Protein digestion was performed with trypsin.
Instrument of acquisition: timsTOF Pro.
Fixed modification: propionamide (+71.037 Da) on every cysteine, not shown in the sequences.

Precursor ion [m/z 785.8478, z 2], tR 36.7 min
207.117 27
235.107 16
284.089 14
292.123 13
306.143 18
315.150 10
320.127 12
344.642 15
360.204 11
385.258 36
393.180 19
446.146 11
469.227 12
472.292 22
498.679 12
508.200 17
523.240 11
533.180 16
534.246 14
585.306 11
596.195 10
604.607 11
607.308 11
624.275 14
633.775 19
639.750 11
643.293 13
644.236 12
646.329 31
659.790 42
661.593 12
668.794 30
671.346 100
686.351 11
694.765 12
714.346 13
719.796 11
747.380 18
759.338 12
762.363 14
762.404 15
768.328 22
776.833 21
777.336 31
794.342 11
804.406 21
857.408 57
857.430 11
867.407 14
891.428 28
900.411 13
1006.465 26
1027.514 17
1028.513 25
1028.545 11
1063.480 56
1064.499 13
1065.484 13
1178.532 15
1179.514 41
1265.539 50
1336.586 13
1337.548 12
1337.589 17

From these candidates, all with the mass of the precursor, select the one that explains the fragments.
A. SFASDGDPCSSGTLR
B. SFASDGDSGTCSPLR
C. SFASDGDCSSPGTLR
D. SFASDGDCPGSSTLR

B (SFASDGDSGTCSPLR).

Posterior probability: 0.99
Marked peaks:
y10 1063.480
y12 1265.539
y13-H2O++ 659.790
y3 385.258
precursor-NH3++ 777.336
y5 646.329
y13++ 668.794
y8 891.428
a2 207.117
y9 1006.465
y4 472.292
y7 804.406
precursor-H2O++ 776.833
b4 393.180
b3 306.143
y6 747.380
y13 isotope 1337.589
b5 508.200
b2 235.107
y11 1178.532
y12-H2O++ 624.275
y13 1336.586
y10-H2O++ 523.240